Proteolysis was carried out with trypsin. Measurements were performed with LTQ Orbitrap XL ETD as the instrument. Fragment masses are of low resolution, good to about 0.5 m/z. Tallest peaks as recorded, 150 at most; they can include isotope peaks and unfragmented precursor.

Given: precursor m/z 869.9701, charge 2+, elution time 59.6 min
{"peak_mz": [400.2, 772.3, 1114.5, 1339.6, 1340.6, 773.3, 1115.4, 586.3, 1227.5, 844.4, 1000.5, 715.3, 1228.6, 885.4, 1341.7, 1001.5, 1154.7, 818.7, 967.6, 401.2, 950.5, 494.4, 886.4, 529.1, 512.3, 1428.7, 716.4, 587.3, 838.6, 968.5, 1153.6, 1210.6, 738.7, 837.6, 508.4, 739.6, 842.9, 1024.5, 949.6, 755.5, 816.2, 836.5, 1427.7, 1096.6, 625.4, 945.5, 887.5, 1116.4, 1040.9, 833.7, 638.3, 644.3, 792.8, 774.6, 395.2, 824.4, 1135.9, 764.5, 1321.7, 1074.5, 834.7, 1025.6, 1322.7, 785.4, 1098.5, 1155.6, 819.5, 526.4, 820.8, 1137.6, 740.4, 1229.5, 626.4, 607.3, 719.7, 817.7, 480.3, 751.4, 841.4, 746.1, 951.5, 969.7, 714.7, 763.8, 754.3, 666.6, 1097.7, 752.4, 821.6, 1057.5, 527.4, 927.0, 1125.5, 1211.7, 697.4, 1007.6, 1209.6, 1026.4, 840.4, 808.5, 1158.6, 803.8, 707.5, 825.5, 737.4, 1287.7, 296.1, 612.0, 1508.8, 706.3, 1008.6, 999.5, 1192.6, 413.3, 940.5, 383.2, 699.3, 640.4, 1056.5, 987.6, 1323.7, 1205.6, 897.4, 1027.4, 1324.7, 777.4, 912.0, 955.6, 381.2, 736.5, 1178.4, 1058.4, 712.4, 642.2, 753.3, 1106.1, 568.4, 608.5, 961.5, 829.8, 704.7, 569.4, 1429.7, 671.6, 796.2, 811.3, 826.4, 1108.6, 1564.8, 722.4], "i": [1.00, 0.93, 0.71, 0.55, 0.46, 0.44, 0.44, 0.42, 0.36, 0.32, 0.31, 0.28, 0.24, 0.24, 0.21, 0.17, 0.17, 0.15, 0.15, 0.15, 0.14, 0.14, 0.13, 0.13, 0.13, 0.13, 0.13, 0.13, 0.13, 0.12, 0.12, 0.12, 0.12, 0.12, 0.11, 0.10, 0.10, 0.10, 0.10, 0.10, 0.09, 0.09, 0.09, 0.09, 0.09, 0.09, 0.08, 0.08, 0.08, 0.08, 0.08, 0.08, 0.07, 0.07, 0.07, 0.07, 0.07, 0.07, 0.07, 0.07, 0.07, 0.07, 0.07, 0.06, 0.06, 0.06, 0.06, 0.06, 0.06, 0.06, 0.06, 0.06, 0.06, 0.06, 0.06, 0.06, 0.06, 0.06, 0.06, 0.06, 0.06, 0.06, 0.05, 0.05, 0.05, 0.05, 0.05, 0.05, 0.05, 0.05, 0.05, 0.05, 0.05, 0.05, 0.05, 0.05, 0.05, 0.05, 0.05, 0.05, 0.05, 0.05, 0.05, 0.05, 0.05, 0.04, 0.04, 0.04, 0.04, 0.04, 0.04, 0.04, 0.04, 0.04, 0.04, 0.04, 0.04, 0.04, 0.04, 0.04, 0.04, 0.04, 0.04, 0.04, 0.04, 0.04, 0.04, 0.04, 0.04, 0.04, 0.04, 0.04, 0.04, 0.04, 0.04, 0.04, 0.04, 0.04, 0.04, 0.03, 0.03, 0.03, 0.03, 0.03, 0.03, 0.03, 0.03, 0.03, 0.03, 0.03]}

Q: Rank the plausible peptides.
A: LVVSLINDIGEGEPAGR, probability 99%

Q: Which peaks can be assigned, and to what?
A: 381.2 = b4-18 | 400.2 = y4 | 401.2 = y4+i | 494.4 = b5-18 | 512.3 = b5 | 529.1 = y5 | 586.3 = y6 | 587.3 = y6+i | 607.3 = b6-18 | 625.4 = b6 | 715.3 = y7 | 716.4 = y7+i | 722.4 = b7-17 | 754.3 = y8-18 | 772.3 = y8 | 773.3 = y8+i | 836.5 = b8-18 | 885.4 = y9 | 886.4 = y9+i | 949.6 = b9-18 | 950.5 = b9-17 | 951.5 = b9-17+i | 967.6 = b9 | 1000.5 = y10 | 1001.5 = y10+i | 1007.6 = b10-17 | 1024.5 = b10 | 1025.6 = b10+i | 1114.5 = y11 | 1115.4 = y11+i | 1153.6 = b11 | 1192.6 = b12-18 | 1209.6 = y12-18 | 1210.6 = b12 | 1211.7 = b12+i | 1227.5 = y12 | 1228.6 = y12+i | 1321.7 = b13-18 | 1339.6 = b13 | 1340.6 = y13 | 1341.7 = y13+i | 1427.7 = y14 | 1508.8 = y15-18 | 1564.8 = b16

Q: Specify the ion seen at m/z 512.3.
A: m/z 512.3 represents b5, namely the first 5 residues (LVVSL), charge 1+.